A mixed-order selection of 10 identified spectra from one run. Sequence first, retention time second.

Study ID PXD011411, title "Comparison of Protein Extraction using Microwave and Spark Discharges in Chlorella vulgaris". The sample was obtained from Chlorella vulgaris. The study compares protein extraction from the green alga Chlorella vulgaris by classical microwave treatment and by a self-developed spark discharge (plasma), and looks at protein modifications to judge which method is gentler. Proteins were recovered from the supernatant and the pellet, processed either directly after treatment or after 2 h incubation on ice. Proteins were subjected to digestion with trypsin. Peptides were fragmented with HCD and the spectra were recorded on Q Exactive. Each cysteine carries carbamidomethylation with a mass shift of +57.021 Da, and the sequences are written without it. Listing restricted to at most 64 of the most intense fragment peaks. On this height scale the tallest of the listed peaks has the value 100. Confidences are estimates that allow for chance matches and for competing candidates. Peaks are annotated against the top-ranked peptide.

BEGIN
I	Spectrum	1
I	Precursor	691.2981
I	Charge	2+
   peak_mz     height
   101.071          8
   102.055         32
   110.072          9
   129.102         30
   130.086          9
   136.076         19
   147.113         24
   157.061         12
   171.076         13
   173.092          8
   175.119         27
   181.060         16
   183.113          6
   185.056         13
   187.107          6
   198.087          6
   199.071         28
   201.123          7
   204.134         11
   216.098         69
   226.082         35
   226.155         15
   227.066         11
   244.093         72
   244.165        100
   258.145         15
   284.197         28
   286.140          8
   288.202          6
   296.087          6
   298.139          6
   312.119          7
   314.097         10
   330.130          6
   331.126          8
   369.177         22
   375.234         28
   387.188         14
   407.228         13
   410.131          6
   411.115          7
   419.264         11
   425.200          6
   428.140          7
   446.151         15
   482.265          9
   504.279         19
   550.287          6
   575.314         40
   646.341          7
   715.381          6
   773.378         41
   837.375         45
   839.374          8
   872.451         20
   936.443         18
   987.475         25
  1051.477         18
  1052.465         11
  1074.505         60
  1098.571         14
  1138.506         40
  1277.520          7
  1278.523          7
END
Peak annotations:
b_2 244.093
a_2 216.098
y_10-CH4SO 1074.505
y_7 837.375
y_7-CH4SO 773.378
y_5 575.314
y_10 1138.506
b_2-H2O 226.082
Imm-E 102.055
y_3 375.234
y_1 175.119
y_9-CH4SO 987.475
y_8-CH4SO 872.451
y_4 504.279
y_8 936.443
y_9 1051.477
b_4 446.151
b_2-NH3 227.066
b_3-NH3 314.097
b_3 331.126
b_4-H2O 428.140
y_2 288.202
Proposed peptide: NESDVM[+15.9949]DAESLR (0.99)
Recorded at 43.8 min

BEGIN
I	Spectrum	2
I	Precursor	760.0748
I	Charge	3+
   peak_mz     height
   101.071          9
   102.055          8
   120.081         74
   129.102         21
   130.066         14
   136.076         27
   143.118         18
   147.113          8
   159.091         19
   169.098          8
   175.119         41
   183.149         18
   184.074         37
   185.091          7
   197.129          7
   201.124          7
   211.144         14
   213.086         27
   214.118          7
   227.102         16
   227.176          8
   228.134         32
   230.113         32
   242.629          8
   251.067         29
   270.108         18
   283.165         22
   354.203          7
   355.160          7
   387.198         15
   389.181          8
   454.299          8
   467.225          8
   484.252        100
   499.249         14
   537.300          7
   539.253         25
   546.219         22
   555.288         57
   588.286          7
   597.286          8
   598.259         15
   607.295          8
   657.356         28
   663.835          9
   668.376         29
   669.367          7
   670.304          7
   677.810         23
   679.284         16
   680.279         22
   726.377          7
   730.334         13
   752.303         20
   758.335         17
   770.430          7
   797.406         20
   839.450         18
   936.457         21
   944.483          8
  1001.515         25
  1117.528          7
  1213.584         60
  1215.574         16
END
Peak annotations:
y_4 484.252
Imm-F 120.081
y_11 1213.584
y_5 555.288
y_1 175.119
internal-LN 228.134
y_6 668.376
internal-PD 213.086
internal-PDGFE 546.219
internal-LP-CO 183.149
internal-PDG 270.108
y_3 387.198
internal-LP 211.144
b_5 499.249
y_12++ 663.835
Imm-E 102.055
internal-LI 227.176
y_4-NH3 467.225
y_4++ 242.629
internal-AP 169.098
y_11++ 607.295
y_8 944.483
b_8 726.377
internal-PD-CO 185.091
internal-NV 214.118
Proposed peptide: GDLNVGAVLILPDGFEIAPPDR (0.99)
Recorded at 160.5 min

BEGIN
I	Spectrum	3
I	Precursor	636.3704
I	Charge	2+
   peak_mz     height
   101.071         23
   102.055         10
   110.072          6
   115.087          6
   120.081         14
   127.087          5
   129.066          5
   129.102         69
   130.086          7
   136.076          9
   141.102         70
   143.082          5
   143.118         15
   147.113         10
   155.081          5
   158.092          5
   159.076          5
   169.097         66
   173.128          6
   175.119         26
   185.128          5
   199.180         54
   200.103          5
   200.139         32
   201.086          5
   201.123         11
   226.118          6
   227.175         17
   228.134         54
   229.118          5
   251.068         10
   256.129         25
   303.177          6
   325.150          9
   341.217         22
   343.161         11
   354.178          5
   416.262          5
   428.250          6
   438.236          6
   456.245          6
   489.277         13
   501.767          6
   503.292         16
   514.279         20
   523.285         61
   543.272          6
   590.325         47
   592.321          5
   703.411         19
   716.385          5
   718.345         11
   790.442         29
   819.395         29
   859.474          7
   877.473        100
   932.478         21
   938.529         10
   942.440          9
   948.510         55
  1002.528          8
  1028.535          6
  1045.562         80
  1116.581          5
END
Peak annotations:
y_8 877.473
y_10 1045.562
internal-PA-CO 141.102
internal-PA 169.097
y_10++ 523.285
y_9 948.510
a_2 199.180
y_5 590.325
y_7 790.442
y_1 175.119
internal-PAS 256.129
Imm-Q 101.071
y_10-H2O++ 514.279
y_6 703.411
b_2 227.175
y_4 503.292
internal-PASS 343.161
internal-SL 201.123
internal-SL-CO 173.128
internal-PASSL 456.245
y_2 303.177
y_10-NH3 1028.535
y_1-NH3 158.092
y_3 416.262
internal-AS 159.076
Proposed peptide: LLPASSLSSLQR (0.99)
Recorded at 74.0 min

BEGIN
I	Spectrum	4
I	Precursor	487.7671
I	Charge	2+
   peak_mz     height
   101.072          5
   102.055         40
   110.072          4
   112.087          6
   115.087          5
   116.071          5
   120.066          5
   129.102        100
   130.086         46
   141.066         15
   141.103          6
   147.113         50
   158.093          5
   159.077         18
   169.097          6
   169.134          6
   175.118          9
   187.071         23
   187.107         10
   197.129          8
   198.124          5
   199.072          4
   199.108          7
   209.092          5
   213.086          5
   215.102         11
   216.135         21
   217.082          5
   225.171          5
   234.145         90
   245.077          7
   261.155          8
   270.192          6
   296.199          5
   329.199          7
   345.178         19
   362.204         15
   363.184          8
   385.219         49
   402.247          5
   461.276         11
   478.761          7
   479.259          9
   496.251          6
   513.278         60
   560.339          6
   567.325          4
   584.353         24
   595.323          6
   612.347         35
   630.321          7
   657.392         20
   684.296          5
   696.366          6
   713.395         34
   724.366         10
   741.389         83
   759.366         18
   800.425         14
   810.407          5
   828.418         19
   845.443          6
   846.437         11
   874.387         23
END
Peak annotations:
y_1-H2O 129.102
y_2 234.145
b_6 741.389
b_4 513.278
y_1 147.113
b_3 385.219
y_1-NH3 130.086
Imm-E 102.055
b_5 612.347
a_6 713.395
a_5 584.353
y_2-H2O 216.135
y_3-H2O 345.178
b_7 828.418
a_7 800.425
b_6-NH3 724.366
precursor-NH3++ 479.259
y_3 363.184
precursor-H2O++ 478.761
b_4-NH3 496.251
b_5-NH3 595.323
b_2 270.192
Imm-R-NH3 112.087
internal-ES 217.082
Imm-Q 101.072
b_7-H2O 810.407
internal-ES-H2O 199.072
Proposed peptide: RLDQVESK (0.99)
Recorded at 17.4 min

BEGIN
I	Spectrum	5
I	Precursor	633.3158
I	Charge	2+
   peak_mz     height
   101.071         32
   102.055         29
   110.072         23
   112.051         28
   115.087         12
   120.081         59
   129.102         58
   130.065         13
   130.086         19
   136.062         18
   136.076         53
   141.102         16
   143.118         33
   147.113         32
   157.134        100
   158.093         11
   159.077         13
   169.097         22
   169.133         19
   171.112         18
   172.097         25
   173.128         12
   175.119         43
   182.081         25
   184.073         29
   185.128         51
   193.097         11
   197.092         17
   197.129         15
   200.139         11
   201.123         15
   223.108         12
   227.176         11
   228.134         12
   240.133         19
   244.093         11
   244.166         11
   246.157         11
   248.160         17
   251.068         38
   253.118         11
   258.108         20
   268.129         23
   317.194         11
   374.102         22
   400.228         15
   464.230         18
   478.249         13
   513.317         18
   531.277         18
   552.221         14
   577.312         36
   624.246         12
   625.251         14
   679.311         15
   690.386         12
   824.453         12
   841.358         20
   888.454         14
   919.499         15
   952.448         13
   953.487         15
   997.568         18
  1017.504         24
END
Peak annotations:
a_2 157.134
b_2 185.128
y_1 175.119
y_5 577.312
Imm-E 102.055
y_9-CH4SO 1017.504
y_5-CH4SO 513.317
y_4 464.230
y_4-CH4SO 400.228
y_8 952.448
y_3 317.194
y_1-NH3 158.093
y_2 246.157
Proposed peptide: AIEDM[+15.9949]ILM[+15.9949]AAR (0.99)
Recorded at 83.3 min

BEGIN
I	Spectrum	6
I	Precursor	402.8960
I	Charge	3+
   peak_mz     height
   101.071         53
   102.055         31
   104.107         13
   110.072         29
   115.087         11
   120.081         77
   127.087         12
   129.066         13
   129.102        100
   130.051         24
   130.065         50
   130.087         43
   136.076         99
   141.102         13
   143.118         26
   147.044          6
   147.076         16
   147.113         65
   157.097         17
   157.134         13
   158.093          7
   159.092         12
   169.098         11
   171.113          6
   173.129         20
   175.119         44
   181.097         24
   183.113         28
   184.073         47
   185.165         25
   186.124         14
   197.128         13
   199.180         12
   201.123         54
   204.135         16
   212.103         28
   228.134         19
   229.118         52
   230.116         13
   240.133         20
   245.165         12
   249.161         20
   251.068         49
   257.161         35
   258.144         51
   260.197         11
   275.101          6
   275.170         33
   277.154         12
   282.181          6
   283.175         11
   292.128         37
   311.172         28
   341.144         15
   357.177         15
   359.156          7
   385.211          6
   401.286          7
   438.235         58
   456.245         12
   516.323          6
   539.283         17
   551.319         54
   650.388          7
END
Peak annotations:
y_1-H2O 129.102
Imm-Y 136.076
y_1 147.113
y_3 438.235
y_4 551.319
a_2 201.123
Imm-Q 101.071
b_2 229.118
y_2-NH3 258.144
y_1-NH3 130.087
y_2-H2O 257.161
y_2 275.170
Imm-E 102.055
internal-VGA 228.134
b_6-H2O 539.283
internal-EVGA 357.177
b_5 456.245
y_5 650.388
b_4 385.211
Proposed peptide: VEVGATVLYQK (0.99)
Recorded at 65.1 min

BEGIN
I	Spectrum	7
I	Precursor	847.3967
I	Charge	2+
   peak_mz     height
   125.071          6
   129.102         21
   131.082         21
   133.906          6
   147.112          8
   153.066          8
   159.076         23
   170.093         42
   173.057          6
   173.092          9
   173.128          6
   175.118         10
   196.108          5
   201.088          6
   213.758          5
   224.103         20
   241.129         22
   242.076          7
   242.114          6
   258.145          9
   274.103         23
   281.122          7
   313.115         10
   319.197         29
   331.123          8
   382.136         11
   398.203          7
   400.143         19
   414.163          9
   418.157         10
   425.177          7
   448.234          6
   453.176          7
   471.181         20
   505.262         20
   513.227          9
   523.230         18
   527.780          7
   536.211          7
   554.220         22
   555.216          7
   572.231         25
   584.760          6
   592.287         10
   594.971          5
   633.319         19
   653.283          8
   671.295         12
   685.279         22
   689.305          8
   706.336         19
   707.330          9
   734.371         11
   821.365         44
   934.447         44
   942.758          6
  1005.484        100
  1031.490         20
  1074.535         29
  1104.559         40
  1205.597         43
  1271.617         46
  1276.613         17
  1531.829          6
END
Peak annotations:
y_10 1005.484
y_9 934.447
y_8 821.365
y_12 1205.597
y_11 1104.559
y_3 319.197
b_7-H2O 572.231
b_3 274.103
b_2 159.076
y_1-H2O 129.102
a_2 131.082
y_5 505.262
b_6-H2O 471.181
y_7 706.336
b_5-H2O 400.143
b_8-H2O 671.295
b_4-H2O 313.115
y_6 592.287
b_5 418.157
internal-AT 173.092
b_4 331.123
b_8 689.305
y_1 147.112
internal-DG 173.057
internal-EA 201.088
y_4 448.234
Proposed peptide: SADGSATVAIDNSGEATK (0.99)
Recorded at 43.6 min

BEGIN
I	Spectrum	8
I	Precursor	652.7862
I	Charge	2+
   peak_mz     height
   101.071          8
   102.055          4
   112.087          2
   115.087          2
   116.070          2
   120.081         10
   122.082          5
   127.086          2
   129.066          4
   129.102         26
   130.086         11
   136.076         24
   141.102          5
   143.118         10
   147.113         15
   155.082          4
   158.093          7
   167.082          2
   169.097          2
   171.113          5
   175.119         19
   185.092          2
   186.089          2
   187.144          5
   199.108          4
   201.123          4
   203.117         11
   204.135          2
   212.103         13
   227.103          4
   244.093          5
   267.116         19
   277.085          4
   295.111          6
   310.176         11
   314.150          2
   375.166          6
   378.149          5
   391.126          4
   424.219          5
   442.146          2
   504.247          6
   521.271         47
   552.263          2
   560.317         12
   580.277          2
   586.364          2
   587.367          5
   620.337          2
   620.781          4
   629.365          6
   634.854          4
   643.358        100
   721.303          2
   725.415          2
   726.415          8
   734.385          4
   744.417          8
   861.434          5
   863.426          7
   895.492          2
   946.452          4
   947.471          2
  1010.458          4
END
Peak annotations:
y_4 521.271
y_1-H2O 129.102
Imm-Y 136.076
a_2 267.116
y_1 147.113
y_1-NH3 130.086
y_2 310.176
Imm-F 120.081
y_7 863.426
y_4-NH3 504.247
internal-PNY 375.166
b_2 295.111
b_3-CH4SO 378.149
y_3 424.219
Imm-E 102.055
y_8 1010.458
y_6 734.385
internal-M[+15.9949]EN 391.126
y_5 620.337
b_3 442.146
Proposed peptide: M[+15.9949]FM[+15.9949]ENVPNYK (0.99)
Recorded at 48.6 min

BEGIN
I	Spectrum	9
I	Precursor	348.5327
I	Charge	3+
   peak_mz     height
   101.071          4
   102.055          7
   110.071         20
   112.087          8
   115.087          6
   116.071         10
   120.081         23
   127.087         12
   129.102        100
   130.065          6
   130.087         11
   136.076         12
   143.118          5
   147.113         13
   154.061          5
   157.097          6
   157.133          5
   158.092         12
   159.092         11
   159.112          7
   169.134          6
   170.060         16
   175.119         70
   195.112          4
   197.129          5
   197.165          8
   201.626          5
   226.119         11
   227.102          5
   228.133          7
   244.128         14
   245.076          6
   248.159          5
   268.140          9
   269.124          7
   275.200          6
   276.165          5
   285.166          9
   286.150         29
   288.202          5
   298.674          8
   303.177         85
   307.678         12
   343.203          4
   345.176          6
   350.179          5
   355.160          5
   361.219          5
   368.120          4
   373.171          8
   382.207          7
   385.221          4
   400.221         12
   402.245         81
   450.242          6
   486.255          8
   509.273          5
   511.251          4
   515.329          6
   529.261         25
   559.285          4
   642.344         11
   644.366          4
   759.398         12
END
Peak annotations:
a_2 129.102
y_2 303.177
y_3 402.245
y_1 175.119
y_2-NH3 286.150
b_5 529.261
internal-KD 244.128
b_4 400.221
y_1-NH3 158.092
y_6 759.398
b_6 642.344
y_2-H2O 285.166
internal-KDE 373.171
Imm-R-NH3 112.087
internal-KDEL 486.255
internal-VQ 228.133
Imm-E 102.055
b_4-H2O 382.207
internal-DE 245.076
y_4 515.329
b_2 157.097
y_3++ 201.626
internal-KDE-H2O 355.160
y_5 644.366
b_5-H2O 511.251
Imm-Q 101.071
y_3-NH3 385.221
Proposed peptide: GVKDELVQR (0.99)
Recorded at 43.0 min

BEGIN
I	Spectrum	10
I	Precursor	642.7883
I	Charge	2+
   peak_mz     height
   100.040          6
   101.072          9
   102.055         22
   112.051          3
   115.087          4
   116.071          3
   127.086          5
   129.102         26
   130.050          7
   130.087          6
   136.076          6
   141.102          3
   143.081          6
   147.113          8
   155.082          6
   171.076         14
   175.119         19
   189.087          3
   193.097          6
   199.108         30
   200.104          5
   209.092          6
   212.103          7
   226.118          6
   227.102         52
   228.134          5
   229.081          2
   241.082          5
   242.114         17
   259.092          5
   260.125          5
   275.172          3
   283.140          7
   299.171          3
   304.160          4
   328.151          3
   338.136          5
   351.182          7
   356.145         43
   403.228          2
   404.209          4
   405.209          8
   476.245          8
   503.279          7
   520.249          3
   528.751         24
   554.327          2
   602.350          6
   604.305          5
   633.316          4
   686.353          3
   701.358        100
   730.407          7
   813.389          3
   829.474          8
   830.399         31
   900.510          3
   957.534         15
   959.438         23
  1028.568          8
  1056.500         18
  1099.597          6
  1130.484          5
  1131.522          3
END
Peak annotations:
y_6 701.358
internal-EPE 356.145
y_7 830.399
y_9++ 528.751
y_8 959.438
Imm-E 102.055
y_1 175.119
y_9 1056.500
Imm-Q 101.072
y_4 476.245
y_3 405.209
y_6++ 351.182
b_1 100.040
y_5 604.305
internal-EPE-H2O 338.136
y_2 304.160
b_2 229.081
Proposed peptide: [+42.0106]-GEPEEPQATER (0.99)
Recorded at 37.9 min